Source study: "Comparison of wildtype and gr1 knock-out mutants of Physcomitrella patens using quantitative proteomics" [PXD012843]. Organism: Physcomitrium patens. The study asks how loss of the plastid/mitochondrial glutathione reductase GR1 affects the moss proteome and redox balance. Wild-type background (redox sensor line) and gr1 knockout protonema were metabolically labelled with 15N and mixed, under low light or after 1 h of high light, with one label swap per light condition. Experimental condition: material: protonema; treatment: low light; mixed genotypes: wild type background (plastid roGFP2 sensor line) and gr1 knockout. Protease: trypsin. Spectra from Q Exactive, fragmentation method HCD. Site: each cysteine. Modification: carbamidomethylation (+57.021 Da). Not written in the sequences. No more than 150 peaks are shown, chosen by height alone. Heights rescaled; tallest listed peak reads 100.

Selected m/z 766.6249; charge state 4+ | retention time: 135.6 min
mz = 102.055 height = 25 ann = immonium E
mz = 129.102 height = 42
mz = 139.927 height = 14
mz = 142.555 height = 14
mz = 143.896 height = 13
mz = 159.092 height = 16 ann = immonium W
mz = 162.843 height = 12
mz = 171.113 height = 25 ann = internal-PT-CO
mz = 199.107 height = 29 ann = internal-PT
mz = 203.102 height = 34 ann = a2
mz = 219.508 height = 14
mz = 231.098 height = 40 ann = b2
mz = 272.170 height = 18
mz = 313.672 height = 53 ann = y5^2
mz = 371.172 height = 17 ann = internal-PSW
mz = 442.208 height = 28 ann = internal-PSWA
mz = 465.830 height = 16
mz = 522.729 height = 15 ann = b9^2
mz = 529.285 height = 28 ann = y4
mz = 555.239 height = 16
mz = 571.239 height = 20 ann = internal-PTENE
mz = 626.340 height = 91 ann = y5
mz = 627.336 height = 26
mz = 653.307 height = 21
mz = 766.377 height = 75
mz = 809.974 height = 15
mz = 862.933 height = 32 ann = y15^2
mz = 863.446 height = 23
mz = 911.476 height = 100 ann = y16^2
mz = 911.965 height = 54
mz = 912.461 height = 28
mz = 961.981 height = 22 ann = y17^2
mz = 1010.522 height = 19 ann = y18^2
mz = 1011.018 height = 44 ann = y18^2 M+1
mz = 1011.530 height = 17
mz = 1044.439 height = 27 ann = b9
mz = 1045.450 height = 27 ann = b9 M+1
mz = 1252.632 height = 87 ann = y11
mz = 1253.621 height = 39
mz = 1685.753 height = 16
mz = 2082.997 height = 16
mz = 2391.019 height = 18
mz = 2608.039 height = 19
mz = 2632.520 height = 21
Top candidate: TEDKPTENEPTPSWAKPGTEELPPWAR (prob. 90%)
PTMs: none
Formula: C136H203N35O46
Error: +2.7 ppm
Backbone bonds with an ion: 8 of 26
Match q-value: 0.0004
Species: Physcomitrium patens
Residues the ladder does not order: T1-E2, D3-E9, S13-K16, P17-L22, P24-R27